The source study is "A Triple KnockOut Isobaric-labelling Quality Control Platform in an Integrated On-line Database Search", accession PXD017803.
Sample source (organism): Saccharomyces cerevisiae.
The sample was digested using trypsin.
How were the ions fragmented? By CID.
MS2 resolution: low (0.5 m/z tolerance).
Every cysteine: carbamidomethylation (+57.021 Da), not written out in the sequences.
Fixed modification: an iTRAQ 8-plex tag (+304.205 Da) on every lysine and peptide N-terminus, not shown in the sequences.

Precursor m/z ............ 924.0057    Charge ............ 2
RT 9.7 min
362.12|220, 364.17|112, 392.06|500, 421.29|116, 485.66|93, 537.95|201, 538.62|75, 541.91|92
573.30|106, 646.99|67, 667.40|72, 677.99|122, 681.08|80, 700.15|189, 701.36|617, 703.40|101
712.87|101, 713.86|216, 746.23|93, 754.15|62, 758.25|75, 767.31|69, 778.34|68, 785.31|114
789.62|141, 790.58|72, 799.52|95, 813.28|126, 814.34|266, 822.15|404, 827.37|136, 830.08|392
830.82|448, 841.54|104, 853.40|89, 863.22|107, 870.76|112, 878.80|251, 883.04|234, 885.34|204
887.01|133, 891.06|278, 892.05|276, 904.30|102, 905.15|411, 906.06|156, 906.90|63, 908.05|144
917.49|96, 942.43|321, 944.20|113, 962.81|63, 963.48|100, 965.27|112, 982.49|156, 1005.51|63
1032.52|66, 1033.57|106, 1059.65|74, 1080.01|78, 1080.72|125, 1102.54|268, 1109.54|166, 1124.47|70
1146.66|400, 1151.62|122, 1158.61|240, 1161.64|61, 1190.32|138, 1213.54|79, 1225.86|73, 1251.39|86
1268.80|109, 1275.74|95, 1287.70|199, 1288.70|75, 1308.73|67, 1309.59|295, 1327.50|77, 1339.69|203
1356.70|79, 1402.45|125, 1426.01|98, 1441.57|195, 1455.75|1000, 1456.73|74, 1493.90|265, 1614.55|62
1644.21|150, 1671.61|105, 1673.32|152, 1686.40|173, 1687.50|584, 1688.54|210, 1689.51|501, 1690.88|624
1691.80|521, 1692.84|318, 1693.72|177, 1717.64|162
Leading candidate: SPAETDQIYSK
Estimated confidence: 99%
Precursor error: +1.9 ppm
Intensity explained: 27%
Observed mass: 1845.997 Da
Peak annotations: a1 364.17; b1 392.06; y3 701.36; y4 814.34; b6 905.15; b6 M+1 906.06; y5 942.43; a7 1005.51; b7 1033.57; b8 1146.66; y7 1158.61; y8 1287.70; y8 M+1 1288.70; b9 1309.59; y10 1455.75; y10 M+1 1456.73